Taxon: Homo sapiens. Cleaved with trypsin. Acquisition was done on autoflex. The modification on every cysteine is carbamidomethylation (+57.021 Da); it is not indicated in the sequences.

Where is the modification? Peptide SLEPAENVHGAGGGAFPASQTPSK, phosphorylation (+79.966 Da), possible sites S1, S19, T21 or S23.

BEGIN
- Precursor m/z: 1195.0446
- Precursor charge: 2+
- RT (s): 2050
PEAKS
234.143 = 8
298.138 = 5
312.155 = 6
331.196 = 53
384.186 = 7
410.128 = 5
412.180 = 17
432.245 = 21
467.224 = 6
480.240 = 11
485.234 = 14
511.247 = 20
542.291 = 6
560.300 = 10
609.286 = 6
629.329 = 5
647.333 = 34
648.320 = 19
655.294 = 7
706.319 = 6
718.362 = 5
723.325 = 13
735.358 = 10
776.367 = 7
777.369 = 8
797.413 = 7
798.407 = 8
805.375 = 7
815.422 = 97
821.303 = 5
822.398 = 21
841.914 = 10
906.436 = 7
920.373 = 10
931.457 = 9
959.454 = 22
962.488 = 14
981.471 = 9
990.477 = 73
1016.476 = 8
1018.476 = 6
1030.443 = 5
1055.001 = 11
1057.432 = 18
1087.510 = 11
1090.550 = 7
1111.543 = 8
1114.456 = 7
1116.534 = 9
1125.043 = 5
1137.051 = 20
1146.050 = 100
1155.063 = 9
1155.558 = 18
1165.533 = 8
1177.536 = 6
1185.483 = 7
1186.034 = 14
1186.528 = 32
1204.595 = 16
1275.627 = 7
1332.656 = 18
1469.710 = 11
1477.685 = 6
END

y6 at 647.333, y8 at 815.422 and y21++ at 990.477: consistent with S1, not with S19. y6 at 647.333, y8 at 815.422 and y21++ at 990.477 can be matched with the modification on S1, but not with it on T21. S1 fits y3 at 331.196, y8 at 815.422 and y21++ at 990.477; the alternative, S23, fails to. Site = S1; peptide = S(ph)LEPAENVHGAGGGAFPASQTPSK.

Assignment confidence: near certain
Fragment matches:
* 234.143 = y2
* 298.138 = internal EPA
* 312.155 = b3-H3PO4
* 331.196 = y3
* 384.186 = internal PASQ
* 410.128 = b3
* 412.180 = internal PAEN
* 432.245 = y4
* 480.240 = b5-H3PO4
* 485.234 = internal PASQT
* 511.247 = internal PAENV
* 542.291 = y5-H2O
* 560.300 = y5
* 609.286 = b6-H3PO4
* 629.329 = y6-H2O
* 647.333 = y6
* 718.362 = y7
* 723.325 = b7-H3PO4
* 735.358 = y16++
* 797.413 = y8-H2O
* 815.422 = y8
* 821.303 = b7
* 822.398 = b8-H3PO4
* 841.914 = y18++
* 906.436 = y19++
* 920.373 = b8
* 959.454 = b9-H3PO4
* 962.488 = y9
* 981.471 = y21-H2O++
* 990.477 = y21++
* 1016.476 = b10-H3PO4
* 1055.001 = y22++
* 1057.432 = b9
* 1087.510 = b11-H3PO4
* 1090.550 = y11
* 1111.543 = y23++
* 1114.456 = b10
* 1146.050 = parent-H3PO4++
* 1185.483 = b11
* 1186.034 = parent-H2O++
* 1186.528 = parent-NH3++
* 1204.595 = y13
* 1275.627 = y14
* 1332.656 = y15
* 1469.710 = y16